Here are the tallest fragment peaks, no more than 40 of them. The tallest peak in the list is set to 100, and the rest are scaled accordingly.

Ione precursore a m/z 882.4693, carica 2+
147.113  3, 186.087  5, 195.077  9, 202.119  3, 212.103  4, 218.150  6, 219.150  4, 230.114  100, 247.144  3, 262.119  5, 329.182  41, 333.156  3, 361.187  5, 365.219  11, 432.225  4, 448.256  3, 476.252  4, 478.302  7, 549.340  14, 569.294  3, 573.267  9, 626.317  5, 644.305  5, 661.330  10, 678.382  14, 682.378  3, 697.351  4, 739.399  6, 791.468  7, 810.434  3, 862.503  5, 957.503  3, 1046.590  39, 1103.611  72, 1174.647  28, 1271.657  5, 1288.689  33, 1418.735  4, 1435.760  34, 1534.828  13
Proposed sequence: TQVFNAGPSAIEALFAK (prob. 0.99)
Molecular formula: C81H126N20O24; Calculated mass: 1762.9254 Da; Explained intensity: 94%; Protein match: ABC uptake transporter, substrate-binding protein (NVIE_024150, A0A060HND3); Taxon: Nitrososphaera viennensis; Precursor neutral mass: 1762.924 Da
Fragment matches: y1 (147.113) | internal NA (186.087) | a2 (202.119) | b2-H2O (212.103) | y2 (218.150) | internal VF-CO (219.150) | b2 (230.114) | internal VF (247.144) | internal FN (262.119) | b3 (329.182) | internal FNA (333.156) | internal VFN (361.187) | y3 (365.219) | internal VFNA (432.225) | a4 (448.256) | b4 (476.252) | y4 (478.302) | y5 (549.340) | internal PSAIEA (569.294) | b5-NH3 (573.267) | b6-NH3 (644.305) | b6 (661.330) | y6 (678.382) | y7 (791.468) | y8 (862.503) | y10 (1046.590) | y11 (1103.611) | y12 (1174.647) | y13-NH3 (1271.657) | y13 (1288.689) | y14-NH3 (1418.735) | y14 (1435.760) | y15 (1534.828)

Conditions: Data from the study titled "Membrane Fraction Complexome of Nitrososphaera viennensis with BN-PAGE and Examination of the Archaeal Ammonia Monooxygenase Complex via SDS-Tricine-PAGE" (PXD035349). The sample comes from Nitrososphaera viennensis EN76. Conditions of this sample: strain: EN76; material: membrane fraction; medium: freshwater medium with ammonium chloride and pyruvate; setting: continuous bioreactor culture; extract: n-dodecyl-beta-D-maltoside solubilised membrane proteins, gel bands. Proteins were cut into peptides with trypsin. Analysis was carried out on Q Exactive HF. Multiply charged fragments may be listed at their singly charged m/z, since the data were charge-deconvoluted.